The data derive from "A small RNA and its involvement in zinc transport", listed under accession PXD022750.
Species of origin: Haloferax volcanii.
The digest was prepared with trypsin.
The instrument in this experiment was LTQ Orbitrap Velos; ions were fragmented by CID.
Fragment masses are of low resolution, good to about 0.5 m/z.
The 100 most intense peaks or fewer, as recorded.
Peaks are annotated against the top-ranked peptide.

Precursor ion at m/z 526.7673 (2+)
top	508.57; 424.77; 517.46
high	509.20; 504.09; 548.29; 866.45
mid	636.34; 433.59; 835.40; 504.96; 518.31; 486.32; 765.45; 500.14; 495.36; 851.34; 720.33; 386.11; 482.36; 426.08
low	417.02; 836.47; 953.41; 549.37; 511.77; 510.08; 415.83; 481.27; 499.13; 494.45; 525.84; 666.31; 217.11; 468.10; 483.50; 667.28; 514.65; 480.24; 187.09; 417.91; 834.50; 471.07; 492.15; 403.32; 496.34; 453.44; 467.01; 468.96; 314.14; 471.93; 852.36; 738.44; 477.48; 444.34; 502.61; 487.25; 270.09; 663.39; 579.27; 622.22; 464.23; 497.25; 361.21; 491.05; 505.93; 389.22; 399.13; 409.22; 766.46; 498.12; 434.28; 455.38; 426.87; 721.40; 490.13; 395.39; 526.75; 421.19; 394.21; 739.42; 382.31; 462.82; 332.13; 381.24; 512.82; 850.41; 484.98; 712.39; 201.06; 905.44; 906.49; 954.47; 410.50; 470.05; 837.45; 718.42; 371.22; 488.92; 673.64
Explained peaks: 361.21 [y3] | 579.27 [y5] | 636.34 [y6] | 866.45 [y8] | 433.59 [y8++] | 953.41 [y9] | 187.09 [b2] | 424.77 [y8-H2O++] | 270.09 [b3-H2O] | 399.13 [b4-H2O] | 389.22 [a4] | 517.46 [parent-H2O++] | 954.47 [y9 13C]
ID: VSTEGSMTIK
How sure: 0.98
Chemical formula: C43H77N11O17S | Calculated mass: 1051.5220 Da | Bonds covered: 5 of 9 | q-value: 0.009 | Source protein: Hexuronic acid methyltransferase AglP (aglP, D4GYG5) | Order not fixed by the main ion series: T3-E4, S6-M7, T8-K10